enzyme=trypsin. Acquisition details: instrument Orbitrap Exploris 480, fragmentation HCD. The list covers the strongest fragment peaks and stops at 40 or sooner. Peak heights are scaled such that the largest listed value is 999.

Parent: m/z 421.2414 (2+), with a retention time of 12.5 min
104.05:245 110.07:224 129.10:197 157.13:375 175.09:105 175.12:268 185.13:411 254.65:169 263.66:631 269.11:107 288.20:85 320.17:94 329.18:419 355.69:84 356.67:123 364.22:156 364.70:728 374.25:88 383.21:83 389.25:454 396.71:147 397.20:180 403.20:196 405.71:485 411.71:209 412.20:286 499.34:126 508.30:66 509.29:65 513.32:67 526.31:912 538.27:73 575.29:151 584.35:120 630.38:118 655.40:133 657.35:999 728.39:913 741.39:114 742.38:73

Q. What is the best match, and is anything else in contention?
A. IAMHTIR (0.99)

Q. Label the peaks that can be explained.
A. y5 (657.35); y6 (728.39); y4 (526.31); y6++ (364.70); y4++ (263.66); y3 (389.25); y5++ (329.18); b2 (185.13); a2 (157.13); y1 (175.12); imm M (104.05); imm H (110.07); y4-H2O++ (254.65); internal MH (269.11); y5-H2O++ (320.17); y2 (288.20); y6-H2O++ (355.69); y4-H2O (508.30)

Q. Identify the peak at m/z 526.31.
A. Assignment for m/z 526.31: y4, i.e. the last 4 residues (HTIR), charge 1+.